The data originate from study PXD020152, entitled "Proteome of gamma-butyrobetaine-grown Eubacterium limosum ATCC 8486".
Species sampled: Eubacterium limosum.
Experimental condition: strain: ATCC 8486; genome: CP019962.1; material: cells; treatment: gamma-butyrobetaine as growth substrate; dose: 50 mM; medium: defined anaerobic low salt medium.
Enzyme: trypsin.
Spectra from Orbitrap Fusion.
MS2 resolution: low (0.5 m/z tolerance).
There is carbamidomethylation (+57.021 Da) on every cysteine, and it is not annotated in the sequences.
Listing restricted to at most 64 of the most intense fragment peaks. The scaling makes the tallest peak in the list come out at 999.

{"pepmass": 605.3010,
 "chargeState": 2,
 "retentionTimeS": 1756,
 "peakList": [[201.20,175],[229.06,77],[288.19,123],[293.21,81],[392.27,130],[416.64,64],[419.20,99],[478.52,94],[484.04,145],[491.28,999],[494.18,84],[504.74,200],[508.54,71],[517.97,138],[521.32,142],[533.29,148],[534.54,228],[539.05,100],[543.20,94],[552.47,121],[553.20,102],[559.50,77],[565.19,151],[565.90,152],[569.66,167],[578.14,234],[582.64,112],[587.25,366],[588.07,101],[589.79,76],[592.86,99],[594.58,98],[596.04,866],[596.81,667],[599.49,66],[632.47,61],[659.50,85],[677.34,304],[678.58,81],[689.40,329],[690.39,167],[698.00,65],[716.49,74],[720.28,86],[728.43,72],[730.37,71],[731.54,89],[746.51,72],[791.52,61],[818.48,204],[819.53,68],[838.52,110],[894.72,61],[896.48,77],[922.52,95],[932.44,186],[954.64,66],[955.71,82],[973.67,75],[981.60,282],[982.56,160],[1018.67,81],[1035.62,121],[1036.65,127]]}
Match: DIYEGVNMIR
Estimated confidence: 99%
Mods: none
Theoretical neutral mass: 1208.5860 Da
Matched intensity: 48%
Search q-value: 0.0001
Protein match: Glutamyl-tRNA reductase (hemA, A0ABT5UPQ9)
Position in protein: 221-230
Organism: Eubacterium limosum
Measured neutral mass: 1208.587 Da
Stretches of unproven order: D1-I2
Fragment assignments: 201.20 is a2; 229.06 is b2; 288.19 is y2; 392.27 is b3; 419.20 is y3; 491.28 is y8 2+; 521.32 is b4; 533.29 is y4; 578.14 is b5; 596.04 is parent-H2O 2+; 632.47 is y5; 677.34 is b6; 689.40 is y6; 690.39 is y6 isotope; 791.52 is b7; 818.48 is y7; 819.53 is y7 isotope; 922.52 is b8; 981.60 is y8; 982.56 is y8 isotope; 1035.62 is b9